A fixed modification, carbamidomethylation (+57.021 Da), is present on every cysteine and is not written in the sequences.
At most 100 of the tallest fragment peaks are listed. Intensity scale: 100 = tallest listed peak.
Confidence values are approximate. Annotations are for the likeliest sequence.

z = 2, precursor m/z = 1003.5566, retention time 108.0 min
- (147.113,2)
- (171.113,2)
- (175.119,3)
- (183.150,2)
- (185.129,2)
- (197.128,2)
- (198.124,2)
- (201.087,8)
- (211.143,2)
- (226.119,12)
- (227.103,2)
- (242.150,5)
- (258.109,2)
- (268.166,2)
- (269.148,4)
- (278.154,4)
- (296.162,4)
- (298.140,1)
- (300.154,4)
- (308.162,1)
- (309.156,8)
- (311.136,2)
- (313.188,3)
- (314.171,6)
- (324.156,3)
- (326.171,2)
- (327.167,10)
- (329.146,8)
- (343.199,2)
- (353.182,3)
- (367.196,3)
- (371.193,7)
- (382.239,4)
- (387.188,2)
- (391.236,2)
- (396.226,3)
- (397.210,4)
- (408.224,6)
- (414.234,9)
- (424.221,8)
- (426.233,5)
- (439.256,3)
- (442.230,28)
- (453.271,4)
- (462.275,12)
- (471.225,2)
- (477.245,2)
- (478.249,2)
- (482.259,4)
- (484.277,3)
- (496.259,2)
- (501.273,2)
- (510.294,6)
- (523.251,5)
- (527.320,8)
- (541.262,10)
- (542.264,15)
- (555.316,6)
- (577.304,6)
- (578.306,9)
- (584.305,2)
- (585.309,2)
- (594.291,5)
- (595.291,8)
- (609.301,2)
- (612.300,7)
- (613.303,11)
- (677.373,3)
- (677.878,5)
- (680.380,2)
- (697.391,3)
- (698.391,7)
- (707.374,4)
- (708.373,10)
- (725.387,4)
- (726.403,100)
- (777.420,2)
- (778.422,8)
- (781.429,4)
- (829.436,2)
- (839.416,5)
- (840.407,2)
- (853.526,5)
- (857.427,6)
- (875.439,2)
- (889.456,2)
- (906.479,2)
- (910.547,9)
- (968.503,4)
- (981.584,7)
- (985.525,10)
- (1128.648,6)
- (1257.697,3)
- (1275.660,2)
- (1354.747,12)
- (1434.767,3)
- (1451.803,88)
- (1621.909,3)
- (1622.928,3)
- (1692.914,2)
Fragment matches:
171.113	internal GL
175.119	y1
183.150	internal LP-CO
185.129	internal AI
201.087	b2
211.143	internal LP
226.119	internal AGP
227.103	internal PE
242.150	internal IAG
268.166	internal GLP
296.162	b3-H2O
313.188	internal AIAG
314.171	b3
324.156	internal PPE
367.196	b4-H2O
414.234	a5
424.221	b5-H2O
442.230	b5
471.225	internal PPEF
527.320	a6
542.264	internal PPEFA
555.316	b6
677.878	y13^2+
726.403	y14^2+
853.526	y8
910.547	y9
981.584	y10
1128.648	y11
1257.697	y12
1354.747	y13
1434.767	y14-NH3
1451.803	y14
1621.909	y16
Assignment: EAIAGLPPEFAGPAAQVVLR
Assignment confidence: 99%
Formula: C92H148N24O26; Calculated monoisotopic mass: 2005.0997 Da; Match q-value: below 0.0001; Neutral mass: 2005.099 Da

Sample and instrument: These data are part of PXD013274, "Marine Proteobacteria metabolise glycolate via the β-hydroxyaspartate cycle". The biological source of the sample is Paracoccus denitrificans PD1222. Conditions of this sample: strain: PD1222; material: cells; time: mid-exponential phase; extract: SDS lysate, tryptic peptides (SP3). Cleavage enzyme: trypsin. Spectra from Q Exactive.